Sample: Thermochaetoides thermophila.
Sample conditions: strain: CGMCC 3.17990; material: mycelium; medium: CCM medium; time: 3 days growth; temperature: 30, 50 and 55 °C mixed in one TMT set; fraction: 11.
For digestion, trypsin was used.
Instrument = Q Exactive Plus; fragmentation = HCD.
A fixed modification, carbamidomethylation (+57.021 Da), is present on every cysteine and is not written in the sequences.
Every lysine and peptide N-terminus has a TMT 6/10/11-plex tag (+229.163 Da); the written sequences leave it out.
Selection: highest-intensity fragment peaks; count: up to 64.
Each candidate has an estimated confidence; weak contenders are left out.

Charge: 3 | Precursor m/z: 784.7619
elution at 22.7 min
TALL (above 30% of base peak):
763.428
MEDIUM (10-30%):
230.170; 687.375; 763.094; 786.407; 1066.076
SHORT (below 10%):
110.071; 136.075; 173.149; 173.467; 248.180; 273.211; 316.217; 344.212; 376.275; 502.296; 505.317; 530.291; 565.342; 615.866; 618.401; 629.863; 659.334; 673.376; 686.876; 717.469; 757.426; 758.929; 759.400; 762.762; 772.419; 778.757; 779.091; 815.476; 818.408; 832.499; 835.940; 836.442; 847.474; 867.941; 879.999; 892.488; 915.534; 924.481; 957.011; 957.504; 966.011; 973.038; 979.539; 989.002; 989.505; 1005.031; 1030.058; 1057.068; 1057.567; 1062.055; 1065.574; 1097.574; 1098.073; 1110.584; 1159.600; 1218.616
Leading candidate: NWELKEDM[Oxidation]DVIEK
Probability correct: 0.99
Monoisotopic mass: 2351.2651 Da
Matched intensity: 67%
Bonds covered: 12 of 12
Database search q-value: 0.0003
Organism: Chaetomium thermophilum
Stretches of unproven order: none
Explained peaks:
763.428: precursor-CH4SO+++
687.375: b7++
230.170: tag ion
717.469: y4+
376.275: y1+
818.408: b9++
915.534: y6-CH4SO+
505.317: y2+
779.091: precursor-NH3+++
618.401: y3+
659.334: b3+
344.212: b1+
815.476: y5-NH3+
973.038: y12-CH4SO++
629.863: b6++
778.757: precursor-H2O+++
832.499: y5+
565.342: b5++
979.539: y6+
867.941: b10++
772.419: b4+
847.474: y10++
989.505: b12++ isotope
530.291: b2+
1159.600: y8-CH4SO+
502.296: a2+
989.002: b12++
924.481: b11++
1005.031: y12++
316.217: a1+